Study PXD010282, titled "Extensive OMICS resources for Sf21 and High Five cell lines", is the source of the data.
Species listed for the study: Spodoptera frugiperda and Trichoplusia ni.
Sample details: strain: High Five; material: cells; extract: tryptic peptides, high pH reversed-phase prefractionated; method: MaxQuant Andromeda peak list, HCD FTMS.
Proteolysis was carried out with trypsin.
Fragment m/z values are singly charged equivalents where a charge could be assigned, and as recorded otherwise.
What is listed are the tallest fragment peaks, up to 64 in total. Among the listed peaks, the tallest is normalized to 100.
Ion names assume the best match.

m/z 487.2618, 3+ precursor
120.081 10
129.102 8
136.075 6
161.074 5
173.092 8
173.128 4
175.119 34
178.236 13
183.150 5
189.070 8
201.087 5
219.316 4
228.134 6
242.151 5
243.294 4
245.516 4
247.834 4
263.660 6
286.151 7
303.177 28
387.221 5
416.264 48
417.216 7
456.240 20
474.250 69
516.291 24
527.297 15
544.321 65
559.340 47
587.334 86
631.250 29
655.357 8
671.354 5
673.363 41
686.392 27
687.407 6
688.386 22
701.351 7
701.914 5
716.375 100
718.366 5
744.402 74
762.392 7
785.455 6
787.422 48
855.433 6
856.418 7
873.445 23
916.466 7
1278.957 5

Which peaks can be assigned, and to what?
120.081 [b_2-NH3++], 173.092 [int EA-CO], 175.119 [y_1+], 201.087 [int EA], 242.151 [int QL], 286.151 [y_2-NH3+], 303.177 [y_2+], 387.221 [b_3+], 416.264 [y_3+], 456.240 [b_4-H2O+], 474.250 [b_4+], 527.297 [y_4-NH3+], 544.321 [y_4+], 559.340 [a_5+], 587.334 [b_5+], 655.357 [y_5-H2O+], 673.363 [y_5+], 688.386 [a_6+], 716.375 [b_6+], 744.402 [y_6+], 787.422 [b_7+], 855.433 [y_7-H2O+], 856.418 [y_7-NH3+], 873.445 [y_7+], 916.466 [b_8+]

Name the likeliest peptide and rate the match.
RVMSIEAEQLQR (near certain, 99%)